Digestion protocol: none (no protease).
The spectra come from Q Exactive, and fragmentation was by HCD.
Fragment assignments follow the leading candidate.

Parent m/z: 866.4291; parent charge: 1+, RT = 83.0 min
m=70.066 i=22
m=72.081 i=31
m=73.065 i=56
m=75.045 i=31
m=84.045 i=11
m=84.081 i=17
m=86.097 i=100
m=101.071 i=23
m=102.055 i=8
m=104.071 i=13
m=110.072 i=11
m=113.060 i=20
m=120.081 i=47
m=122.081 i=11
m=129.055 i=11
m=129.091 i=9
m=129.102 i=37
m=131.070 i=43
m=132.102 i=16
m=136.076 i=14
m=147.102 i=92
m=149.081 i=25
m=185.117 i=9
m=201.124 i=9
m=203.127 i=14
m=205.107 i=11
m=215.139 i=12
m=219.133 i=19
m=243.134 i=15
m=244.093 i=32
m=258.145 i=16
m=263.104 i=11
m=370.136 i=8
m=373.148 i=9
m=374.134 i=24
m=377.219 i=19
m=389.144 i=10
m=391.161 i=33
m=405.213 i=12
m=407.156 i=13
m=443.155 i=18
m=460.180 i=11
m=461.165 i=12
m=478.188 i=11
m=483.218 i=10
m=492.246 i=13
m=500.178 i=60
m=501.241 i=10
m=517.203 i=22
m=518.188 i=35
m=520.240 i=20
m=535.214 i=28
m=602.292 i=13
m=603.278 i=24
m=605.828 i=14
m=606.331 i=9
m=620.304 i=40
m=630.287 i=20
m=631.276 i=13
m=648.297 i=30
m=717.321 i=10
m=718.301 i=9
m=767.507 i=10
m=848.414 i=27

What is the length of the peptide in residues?
8 amino acid residues.

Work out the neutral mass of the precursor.
865.422 Da, where the mass equals 1 times (m/z − 1.00728).

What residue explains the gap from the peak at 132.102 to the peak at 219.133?
Difference 87.031, in line with serine (S) (residue mass 87.032).

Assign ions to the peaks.
86.097: immonium L/I | 120.081: immonium F | 620.304: a6 | 518.188: b5-NH3 | 391.161: b3 | 244.093: b2 | 648.297: b6 | 535.214: b5 | 848.414: prec-H2O | 101.071: a1 | 517.203: b5-H2O | 630.287: b6-H2O | 219.133: y2 | 132.102: y1 | 258.145: int. SGI | 631.276: b6-NH3 | 407.156: int. DFSG | 461.165: b4-NH3 | 405.213: int. FSGI | 478.188: b4 | 84.045: immonium Q-NH3 | 460.180: b4-H2O | 717.321: b7-H2O | 201.124: y2-H2O | 718.301: b7-NH3

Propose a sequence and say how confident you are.
QDFSGISL
Estimated confidence: firm
Close rivals: none

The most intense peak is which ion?
m/z 86.097 = immonium L/I; the immonium ion of leucine or isoleucine.

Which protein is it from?
E3 ubiquitin-protein ligase UBR2 (UBR2, Q8IWV8), residues 1430 to 1437.

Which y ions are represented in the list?
y1 and y2.